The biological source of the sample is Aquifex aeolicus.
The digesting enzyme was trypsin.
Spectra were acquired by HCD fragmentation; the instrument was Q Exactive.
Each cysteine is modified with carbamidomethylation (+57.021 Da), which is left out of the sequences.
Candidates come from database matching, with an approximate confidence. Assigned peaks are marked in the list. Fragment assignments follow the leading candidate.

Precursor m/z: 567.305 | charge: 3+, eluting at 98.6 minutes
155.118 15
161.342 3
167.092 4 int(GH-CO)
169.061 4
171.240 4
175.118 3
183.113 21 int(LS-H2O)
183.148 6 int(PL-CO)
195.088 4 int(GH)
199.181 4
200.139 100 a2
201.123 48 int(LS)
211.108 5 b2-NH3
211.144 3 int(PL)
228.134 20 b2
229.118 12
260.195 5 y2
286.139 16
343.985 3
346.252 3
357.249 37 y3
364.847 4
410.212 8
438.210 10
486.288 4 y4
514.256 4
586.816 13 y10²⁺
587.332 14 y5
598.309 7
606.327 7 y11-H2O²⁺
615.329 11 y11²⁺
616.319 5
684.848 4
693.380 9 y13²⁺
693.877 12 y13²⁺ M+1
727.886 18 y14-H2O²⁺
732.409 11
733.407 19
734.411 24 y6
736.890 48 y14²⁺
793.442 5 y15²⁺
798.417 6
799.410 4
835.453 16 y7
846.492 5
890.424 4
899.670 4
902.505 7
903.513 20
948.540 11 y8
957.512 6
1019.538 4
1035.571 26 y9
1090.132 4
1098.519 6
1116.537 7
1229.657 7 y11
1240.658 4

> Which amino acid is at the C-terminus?
It is lysine (K).

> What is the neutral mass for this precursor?
1698.893 Da, i.e. (m/z − 1.00728) × 3.

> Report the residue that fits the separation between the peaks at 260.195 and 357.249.
The spacing of 97.054 matches proline (P), whose residue mass is 97.053.

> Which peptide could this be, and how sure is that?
{"NLSGVGHSLTFTEPLK": 0.99}

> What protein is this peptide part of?
5'-nucleotidase SurE (surE, O67004), residues 38 to 53.